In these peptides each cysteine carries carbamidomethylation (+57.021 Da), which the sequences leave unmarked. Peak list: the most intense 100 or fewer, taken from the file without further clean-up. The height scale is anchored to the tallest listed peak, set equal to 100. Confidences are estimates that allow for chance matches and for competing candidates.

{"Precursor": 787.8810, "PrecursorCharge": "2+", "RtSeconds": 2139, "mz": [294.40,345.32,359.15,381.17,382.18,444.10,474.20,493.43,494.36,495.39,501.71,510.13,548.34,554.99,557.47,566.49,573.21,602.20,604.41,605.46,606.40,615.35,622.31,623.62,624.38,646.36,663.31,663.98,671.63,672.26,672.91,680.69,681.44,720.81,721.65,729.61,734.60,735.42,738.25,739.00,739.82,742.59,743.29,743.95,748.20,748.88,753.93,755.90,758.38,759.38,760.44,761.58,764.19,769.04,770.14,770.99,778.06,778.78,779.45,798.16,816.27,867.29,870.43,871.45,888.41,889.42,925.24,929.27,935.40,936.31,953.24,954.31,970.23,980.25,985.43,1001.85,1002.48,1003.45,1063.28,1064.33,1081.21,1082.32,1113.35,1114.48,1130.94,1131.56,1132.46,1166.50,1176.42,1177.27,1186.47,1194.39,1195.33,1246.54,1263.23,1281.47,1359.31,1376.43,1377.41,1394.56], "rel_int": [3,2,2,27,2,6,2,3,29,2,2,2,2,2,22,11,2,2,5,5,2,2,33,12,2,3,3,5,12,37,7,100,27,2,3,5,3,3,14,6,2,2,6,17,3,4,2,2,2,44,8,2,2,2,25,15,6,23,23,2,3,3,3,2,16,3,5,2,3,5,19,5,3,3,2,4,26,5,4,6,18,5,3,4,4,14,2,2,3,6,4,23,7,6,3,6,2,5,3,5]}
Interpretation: VDNDENEHQLSLR[+6.0201]
How sure: 0.99
Calculated monoisotopic mass: 1573.7428 Da
Precursor mass error: +3.0 ppm
Explained intensity: 65%
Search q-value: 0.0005
Species: Mus musculus
Residues whose order the peaks leave open: none
Fragment assignments:
  381.17 y3
  382.18 y3 13C
  444.10 b4
  494.36 y4
  495.39 y4 13C
  501.71 y8^2
  566.49 y9^2
  573.21 b5
  604.41 y5-H2O
  622.31 y5
  623.62 y10^2
  672.26 y11-H2O^2
  680.69 y11^2
  738.25 y12^2
  759.38 y6
  760.44 y6 13C
  778.78 p-H2O^2
  816.27 b7
  870.43 y7-H2O
  888.41 y7
  889.42 y7 13C
  925.24 a8
  936.31 b8-NH3
  953.24 b8
  954.31 b8 13C
  1002.48 y8
  1003.45 y8 13C
  1063.28 b9-H2O
  1064.33 b9-NH3
  1081.21 b9
  1082.32 b9 13C
  1114.48 y9-NH3
  1131.56 y9
  1132.46 y9 13C
  1176.42 b10-H2O
  1194.39 b10
  1195.33 b10 13C
  1246.54 y10
  1281.47 b11
  1394.56 b12

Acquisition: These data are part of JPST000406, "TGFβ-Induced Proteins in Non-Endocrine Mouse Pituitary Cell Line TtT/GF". Taxonomy: Mus musculus. Experimental condition: strain: TtT/GF; material: cultured cells; silac mix: vehicle (light) and SB431542 TGFβ receptor I inhibitor (heavy); fraction: fraction 2. Protein cleavage by trypsin. Instrument used: LTQ Orbitrap. Expect fragment mass errors of up to 0.5 m/z.